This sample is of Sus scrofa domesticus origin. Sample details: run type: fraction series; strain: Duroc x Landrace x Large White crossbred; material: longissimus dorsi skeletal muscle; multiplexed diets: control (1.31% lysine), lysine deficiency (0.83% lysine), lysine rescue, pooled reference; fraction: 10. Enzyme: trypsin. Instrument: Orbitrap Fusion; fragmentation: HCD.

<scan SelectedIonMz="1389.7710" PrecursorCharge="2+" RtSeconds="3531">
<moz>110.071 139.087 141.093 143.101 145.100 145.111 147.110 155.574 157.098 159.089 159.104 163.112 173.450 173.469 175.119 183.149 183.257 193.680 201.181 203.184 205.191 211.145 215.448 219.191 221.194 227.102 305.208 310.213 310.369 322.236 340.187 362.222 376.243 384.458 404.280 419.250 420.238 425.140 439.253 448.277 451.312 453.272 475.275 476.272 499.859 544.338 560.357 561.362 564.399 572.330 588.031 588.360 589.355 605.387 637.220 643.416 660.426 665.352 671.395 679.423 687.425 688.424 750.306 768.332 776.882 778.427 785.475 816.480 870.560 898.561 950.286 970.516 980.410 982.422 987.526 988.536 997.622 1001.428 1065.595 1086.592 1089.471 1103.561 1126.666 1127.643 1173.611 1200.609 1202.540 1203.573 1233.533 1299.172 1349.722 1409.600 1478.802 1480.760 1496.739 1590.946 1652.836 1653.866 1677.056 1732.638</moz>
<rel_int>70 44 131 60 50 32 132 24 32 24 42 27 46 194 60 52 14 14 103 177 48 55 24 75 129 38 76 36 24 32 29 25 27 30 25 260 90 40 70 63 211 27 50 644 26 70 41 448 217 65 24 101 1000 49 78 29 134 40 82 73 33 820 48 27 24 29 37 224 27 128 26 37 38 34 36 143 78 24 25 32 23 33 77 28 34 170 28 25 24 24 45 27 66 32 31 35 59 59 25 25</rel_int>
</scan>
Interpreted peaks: 110.07 (immonium H), 227.10 (int. EP), 305.21 (cleaved tag), 419.25 (b1), 425.14 (int. DGDH), 439.25 (int. PIVE), 448.28 (a2), 451.31 (y1), 476.27 (b2), 561.36 (a3), 564.40 (y2), 572.33 (b3-NH3), 589.36 (b3), 637.22 (int. PDGDHD), 660.43 (a4), 671.40 (b4-NH3), 679.42 (y3), 688.42 (b4), 785.48 (b5), 816.48 (y4), 870.56 (a6), 898.56 (b6), 970.52 (y6-H2O), 988.54 (y6), 997.62 (b7), 1086.59 (y17-H2O++), 1103.56 (y7), 1126.67 (b8), 1200.61 (y8), 1652.84 (y12)
Top hit: (+304.21)-NGIVPIVEPEILPDGDHDLK(+304.21) (very strong)
Modified residues: an iTRAQ 8-plex tag on the N-terminus and an iTRAQ 8-plex tag on K20
Elemental formula: C111[13C]14H204N30[15N]2O38
Precursor mass error: -5.4 ppm
Bond coverage: 15 of 19
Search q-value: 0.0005
Peptide ends: one end was not made by the enzyme
Order not shown by the fragments: P9-L12, G15-D16